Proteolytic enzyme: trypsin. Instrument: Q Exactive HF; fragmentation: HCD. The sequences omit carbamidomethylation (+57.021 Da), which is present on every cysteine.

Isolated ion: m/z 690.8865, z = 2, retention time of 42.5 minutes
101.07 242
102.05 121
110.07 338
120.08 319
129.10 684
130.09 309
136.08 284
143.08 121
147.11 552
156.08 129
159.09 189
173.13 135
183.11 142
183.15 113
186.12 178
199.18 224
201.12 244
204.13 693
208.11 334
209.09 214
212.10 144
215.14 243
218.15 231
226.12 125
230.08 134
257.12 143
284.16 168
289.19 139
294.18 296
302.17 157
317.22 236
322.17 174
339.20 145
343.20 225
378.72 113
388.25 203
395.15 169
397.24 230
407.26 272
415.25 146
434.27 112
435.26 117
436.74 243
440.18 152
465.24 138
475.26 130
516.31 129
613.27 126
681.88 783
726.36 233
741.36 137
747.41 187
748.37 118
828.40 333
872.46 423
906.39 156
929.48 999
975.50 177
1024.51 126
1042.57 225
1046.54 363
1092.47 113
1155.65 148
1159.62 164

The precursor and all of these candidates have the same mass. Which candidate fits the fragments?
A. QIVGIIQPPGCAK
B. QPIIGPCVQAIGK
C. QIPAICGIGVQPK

Option B.

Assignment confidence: secure, 99%
Labelled peaks: 147.11 -> y1+ +K, 204.13 -> y2+ +G, 317.22 -> y3+ +I, 388.25 -> y4+ +A, 516.31 -> y5+ +Q, 872.46 -> y8+ +PCV, 436.74 -> y8++, 929.48 -> y9+ +G, 465.24 -> y9++, 1042.57 -> y10+ +I, 1155.65 -> y11+ +I, 226.12 -> b2+ +QP, 339.20 -> b3+ +I, 129.10 -> y1-H2O+, 130.09 -> y1-NH3+, 186.12 -> y2-H2O+, 208.11 -> b2-H2O+, 209.09 -> b2-NH3+, 322.17 -> b3-NH3+, 434.27 -> b4-H2O+, 435.26 -> b4-NH3+, 748.37 -> b7-H2O+, 975.50 -> b9-H2O+, 1046.54 -> b10-H2O+, 1159.62 -> b11-H2O+, 101.07 -> a1+, 681.88 -> precursor-H2O++